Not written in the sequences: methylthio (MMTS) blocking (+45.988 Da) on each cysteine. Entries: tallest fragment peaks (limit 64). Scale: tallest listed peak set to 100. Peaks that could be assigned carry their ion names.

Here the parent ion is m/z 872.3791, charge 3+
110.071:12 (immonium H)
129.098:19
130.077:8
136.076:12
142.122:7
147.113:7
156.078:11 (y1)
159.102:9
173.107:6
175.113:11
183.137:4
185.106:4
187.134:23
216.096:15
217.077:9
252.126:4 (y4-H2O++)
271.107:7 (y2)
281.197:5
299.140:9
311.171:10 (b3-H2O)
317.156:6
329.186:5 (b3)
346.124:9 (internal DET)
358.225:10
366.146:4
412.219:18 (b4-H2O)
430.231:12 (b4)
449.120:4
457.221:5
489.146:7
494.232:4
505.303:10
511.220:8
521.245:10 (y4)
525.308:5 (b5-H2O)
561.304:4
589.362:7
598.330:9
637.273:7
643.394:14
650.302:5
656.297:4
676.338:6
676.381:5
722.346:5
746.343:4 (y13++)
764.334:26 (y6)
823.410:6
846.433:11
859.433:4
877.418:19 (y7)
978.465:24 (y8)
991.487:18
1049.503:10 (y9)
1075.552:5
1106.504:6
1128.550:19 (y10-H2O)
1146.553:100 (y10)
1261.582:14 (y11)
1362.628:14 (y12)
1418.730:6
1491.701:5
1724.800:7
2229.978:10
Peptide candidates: {"LTNTIDETCSETDPATINEHIDH": "99%"}
Share of listed intensity explained: 49%
Order taken from the database: L1-N3, I5-S10, N18-E19, H20-I21

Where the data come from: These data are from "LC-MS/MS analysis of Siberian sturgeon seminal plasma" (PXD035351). organism=Acipenser baerii. Sample details: material: seminal plasma; treatment: LH-RH injection. Protease: trypsin. Spectra were acquired on Orbitrap Exploris 480.